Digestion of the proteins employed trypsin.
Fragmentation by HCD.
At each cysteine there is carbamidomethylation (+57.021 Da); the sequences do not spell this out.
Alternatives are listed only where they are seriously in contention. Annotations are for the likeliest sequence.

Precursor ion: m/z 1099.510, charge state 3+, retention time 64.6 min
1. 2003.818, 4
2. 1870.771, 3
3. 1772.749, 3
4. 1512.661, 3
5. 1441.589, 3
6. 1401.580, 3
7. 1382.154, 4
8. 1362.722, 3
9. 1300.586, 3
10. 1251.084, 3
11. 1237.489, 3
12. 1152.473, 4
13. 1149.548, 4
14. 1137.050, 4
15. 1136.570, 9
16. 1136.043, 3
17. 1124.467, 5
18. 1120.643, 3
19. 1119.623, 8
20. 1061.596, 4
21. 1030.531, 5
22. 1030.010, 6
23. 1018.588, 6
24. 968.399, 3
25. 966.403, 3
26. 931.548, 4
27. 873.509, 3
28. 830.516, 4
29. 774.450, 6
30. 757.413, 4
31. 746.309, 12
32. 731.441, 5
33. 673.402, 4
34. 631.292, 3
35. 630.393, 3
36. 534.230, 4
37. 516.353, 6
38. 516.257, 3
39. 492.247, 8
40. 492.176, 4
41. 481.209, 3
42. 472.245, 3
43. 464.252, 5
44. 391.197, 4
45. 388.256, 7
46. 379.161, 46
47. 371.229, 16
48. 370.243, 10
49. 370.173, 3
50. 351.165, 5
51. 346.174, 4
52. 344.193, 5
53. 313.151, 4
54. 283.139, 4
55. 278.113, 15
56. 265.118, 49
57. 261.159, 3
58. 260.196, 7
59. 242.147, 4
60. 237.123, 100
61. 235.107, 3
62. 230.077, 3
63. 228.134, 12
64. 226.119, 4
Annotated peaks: no ion series assigned
Rank 1: unassigned